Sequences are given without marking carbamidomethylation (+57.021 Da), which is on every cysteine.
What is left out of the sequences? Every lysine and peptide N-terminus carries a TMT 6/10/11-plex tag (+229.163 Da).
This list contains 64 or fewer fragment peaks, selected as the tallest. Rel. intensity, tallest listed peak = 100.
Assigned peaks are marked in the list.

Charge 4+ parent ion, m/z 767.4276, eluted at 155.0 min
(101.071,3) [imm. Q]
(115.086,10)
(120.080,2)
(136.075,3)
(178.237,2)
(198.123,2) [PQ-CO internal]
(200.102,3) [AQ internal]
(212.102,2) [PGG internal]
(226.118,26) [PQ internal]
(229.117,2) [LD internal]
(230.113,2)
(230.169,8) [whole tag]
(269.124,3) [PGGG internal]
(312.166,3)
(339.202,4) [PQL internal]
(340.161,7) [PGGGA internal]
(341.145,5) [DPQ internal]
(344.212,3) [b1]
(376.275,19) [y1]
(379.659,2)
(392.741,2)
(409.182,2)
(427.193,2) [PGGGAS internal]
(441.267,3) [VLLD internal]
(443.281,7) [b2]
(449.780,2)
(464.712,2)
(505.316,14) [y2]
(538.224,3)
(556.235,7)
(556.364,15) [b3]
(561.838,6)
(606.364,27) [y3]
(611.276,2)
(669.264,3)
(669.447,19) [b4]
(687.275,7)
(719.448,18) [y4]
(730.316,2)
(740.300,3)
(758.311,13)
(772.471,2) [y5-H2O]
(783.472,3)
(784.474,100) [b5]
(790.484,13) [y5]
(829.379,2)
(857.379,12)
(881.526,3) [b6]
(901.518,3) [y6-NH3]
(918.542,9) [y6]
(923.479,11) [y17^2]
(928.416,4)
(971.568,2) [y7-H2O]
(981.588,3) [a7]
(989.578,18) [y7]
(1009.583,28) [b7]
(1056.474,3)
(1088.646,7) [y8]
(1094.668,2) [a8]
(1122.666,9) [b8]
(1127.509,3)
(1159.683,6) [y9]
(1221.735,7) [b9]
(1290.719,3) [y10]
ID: NVLLDPQLVPGGGASEMAVAQALTEK
Probability correct: 99%
Modified residues: only the fixed ones | Theoretical neutral mass: 3065.6837 Da | Mass error: -0.8 ppm | Share of listed intensity explained: 79% | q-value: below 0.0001 | Protein: T-complex protein 1 subunit gamma (CCT3, A0ABI7XF76) | Position in protein: 400-425 | Taxon: Felis catus | Observed mass: 3065.681 Da | Stretches of unproven order: P10-E16

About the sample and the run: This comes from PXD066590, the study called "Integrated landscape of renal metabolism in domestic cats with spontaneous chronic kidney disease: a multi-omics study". The analysed material came from Felis catus. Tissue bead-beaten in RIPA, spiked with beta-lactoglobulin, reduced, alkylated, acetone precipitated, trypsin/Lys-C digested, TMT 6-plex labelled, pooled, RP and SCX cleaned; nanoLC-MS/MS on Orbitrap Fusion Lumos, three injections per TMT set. Conditions of this sample: material: kidney cortex. The proteins were cleaved with trypsin. Note that the instrument was Orbitrap Fusion Lumos.